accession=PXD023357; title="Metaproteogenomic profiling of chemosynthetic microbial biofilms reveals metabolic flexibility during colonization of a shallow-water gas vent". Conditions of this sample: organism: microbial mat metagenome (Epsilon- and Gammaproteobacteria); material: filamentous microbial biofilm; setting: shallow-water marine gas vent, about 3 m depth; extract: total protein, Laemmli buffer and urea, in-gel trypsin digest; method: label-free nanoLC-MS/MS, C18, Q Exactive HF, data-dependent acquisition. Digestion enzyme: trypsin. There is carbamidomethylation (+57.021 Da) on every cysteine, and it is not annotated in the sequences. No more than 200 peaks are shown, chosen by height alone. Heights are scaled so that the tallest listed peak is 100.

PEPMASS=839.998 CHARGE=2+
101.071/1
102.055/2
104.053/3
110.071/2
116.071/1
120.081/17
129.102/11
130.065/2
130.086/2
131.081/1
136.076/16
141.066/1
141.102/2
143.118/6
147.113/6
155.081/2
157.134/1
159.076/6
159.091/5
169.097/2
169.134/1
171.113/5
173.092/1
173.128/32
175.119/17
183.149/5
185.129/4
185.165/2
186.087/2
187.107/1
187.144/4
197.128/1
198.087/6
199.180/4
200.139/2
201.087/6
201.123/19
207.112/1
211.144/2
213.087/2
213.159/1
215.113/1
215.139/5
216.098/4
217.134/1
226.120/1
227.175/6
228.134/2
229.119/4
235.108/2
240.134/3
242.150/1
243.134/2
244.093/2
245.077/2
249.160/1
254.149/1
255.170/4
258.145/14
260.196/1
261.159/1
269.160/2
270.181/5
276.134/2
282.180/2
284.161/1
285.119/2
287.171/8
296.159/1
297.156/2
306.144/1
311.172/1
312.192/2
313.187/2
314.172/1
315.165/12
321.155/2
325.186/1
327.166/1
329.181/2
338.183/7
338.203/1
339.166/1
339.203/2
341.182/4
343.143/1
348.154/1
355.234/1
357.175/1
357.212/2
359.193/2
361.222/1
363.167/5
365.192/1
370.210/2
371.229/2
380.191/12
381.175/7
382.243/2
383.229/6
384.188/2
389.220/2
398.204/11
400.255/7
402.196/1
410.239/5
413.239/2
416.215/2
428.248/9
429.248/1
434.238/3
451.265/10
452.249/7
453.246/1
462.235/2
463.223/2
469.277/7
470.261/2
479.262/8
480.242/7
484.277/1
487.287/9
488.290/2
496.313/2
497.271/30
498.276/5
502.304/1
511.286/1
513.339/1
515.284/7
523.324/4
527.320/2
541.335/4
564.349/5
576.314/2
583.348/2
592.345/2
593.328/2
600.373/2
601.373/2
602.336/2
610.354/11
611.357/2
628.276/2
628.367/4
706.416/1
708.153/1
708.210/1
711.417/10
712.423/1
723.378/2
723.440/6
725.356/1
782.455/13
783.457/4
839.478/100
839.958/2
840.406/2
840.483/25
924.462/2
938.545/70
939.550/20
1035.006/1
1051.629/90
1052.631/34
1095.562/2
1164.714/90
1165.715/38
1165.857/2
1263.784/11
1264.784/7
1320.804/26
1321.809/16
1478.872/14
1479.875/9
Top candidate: SIGTGVILVGAFLLYR
Assignment confidence: 99%
Molecular formula: C80H131N19O20 | Calculated mass: 1677.9818 Da | Cleavages seen: 13 of 15 | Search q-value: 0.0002 | Stretches of unproven order: S1-I2, V9-G10
Assigned peaks: 120.08 is immonium F, 131.08 is internal-GT-CO, 136.08 is immonium Y, 141.07 is internal-GT-H2O, 143.12 is internal-IG-CO, 159.08 is internal-GT, 171.11 is internal-IG, 173.13 is a2, 175.12 is y1, 185.17 is internal-VI-CO, 198.09 is internal-GTG-H2O, 199.18 is internal-IL-CO, 201.12 is b2, 213.16 is internal-VI, 216.10 is internal-GTG, 227.18 is internal-IL, 228.13 is internal-VGA, 240.13 is b3-H2O, 258.15 is b3, 261.16 is internal-FL, 270.18 is internal-GVI, 276.13 is internal-GAF, 315.17 is internal-GTGV, 321.16 is y2-NH3, 329.18 is internal-IGTG, 338.18 is y2, 341.18 is b4-H2O, 359.19 is b4, 371.23 is internal-TGVI, 389.22 is internal-GAFL, 398.20 is b5-H2O, 416.22 is b5, 434.24 is y3-NH3, 451.27 is y3, 487.29 is a6, 488.29 is a6 isotope, 497.27 is b6-H2O, 498.28 is b6-H2O isotope, 515.28 is b6, 564.35 is y4, 600.37 is a7, 610.35 is b7-H2O, 611.36 is b7-H2O isotope, 628.37 is b7, 711.42 is y5, 712.42 is y5 isotope, 723.44 is b8-H2O, 782.46 is y6, 783.46 is y6 isotope, 938.55 is y8, 939.55 is y8 isotope, 1051.63 is y9, 1052.63 is y9 isotope, 1164.71 is y10, 1165.72 is y10 isotope, 1263.78 is y11, 1264.78 is y11 isotope, 1320.80 is y12, 1321.81 is y12 isotope, 1478.87 is y14, 1479.88 is y14 isotope